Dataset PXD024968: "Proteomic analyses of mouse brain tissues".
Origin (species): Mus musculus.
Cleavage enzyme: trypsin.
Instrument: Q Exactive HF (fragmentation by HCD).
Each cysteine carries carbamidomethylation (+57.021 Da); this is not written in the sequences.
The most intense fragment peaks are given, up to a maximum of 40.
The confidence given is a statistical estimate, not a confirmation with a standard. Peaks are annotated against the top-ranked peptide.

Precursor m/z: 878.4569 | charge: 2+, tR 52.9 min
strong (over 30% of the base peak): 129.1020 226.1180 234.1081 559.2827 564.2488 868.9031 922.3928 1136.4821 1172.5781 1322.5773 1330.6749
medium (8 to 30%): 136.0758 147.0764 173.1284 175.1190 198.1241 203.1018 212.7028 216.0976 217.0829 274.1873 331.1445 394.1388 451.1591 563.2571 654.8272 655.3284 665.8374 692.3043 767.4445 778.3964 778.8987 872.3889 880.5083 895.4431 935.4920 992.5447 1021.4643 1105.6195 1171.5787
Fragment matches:
1330.6749 y12
234.1081 y2
564.2488 y5
147.0764 y1
992.5447 b9
451.1591 y4
665.8374 y12++
394.1388 y3
173.1284 a2
217.0829 y2-NH3
778.3964 y14++
216.0976 y2-H2O
331.1445 int(LGC)
Ranking: {"SLPQPQKVNSILGCSQ": "99%"}
Modified residues: only the fixed ones
Chemical formula: C74H126N22O25S
Precursor mass error: +0.4 ppm
Explained intensity: 31%
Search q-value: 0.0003
From protein: Hemopexin (Hpx, Q91X72)
Protein positions: 445-460
Species: Mus musculus
Precursor neutral mass: 1754.899 Da
Stretches of unproven order: S1-L2, P3-Q4, P5-N9, S10-I11